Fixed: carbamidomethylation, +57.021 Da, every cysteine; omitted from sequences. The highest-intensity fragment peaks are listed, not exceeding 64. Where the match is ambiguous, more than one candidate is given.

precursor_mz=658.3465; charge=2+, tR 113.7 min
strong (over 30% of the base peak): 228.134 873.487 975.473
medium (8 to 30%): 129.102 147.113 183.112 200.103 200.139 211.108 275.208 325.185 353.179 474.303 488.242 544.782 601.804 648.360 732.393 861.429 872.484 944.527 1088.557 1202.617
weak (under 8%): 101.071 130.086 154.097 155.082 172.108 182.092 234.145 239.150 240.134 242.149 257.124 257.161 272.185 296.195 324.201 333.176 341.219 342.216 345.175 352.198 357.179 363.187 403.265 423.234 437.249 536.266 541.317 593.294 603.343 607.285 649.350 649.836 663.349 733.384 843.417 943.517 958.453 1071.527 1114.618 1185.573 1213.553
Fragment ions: 147.113 -> y1, 275.208 -> y2, 403.265 -> y3, 474.303 -> y4, 603.343 -> y5, 732.393 -> y6, 861.429 -> y7, 975.473 -> y8, 488.242 -> y8^2, 1088.557 -> y9, 544.782 -> y9^2, 601.804 -> y10^2, 228.134 -> b2, 341.219 -> b3, 129.102 -> y1-18, 130.086 -> y1-17, 843.417 -> y7-18, 958.453 -> y8-17, 1071.527 -> y9-17, 536.266 -> y9-17^2, 1185.573 -> y10-17, 593.294 -> y10-17^2, 211.108 -> b2-17, 437.249 -> b4-18, 200.139 -> a2, 649.836 -> precursor-17^2, 257.161 -> int. QK, 357.179 -> int. INE, 101.071 -> Q immonium
Rank 1: ININEEEAQKK
Posterior probability: 0.99
Modifications: none
Precursor error: +0.4 ppm
Explained intensity: 62%
Cleavages seen: 10 of 10
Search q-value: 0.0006
Protein: Aspartate--tRNA(Asp/Asn) ligase (aspS, Q9ZLL9)
Location: 495-505
Order not shown by the fragments: none
Another precursor seems to contribute: QAGLAPLNSKGEK (2+, m/z 656.87): 200.103 -> b2, 257.124 -> b3, 333.176 -> y3, 872.484 -> y8, 943.517 -> y9

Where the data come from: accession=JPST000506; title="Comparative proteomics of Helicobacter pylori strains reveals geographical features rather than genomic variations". Sample details: organism: Helicobacter pylori. The enzyme used for digestion was trypsin.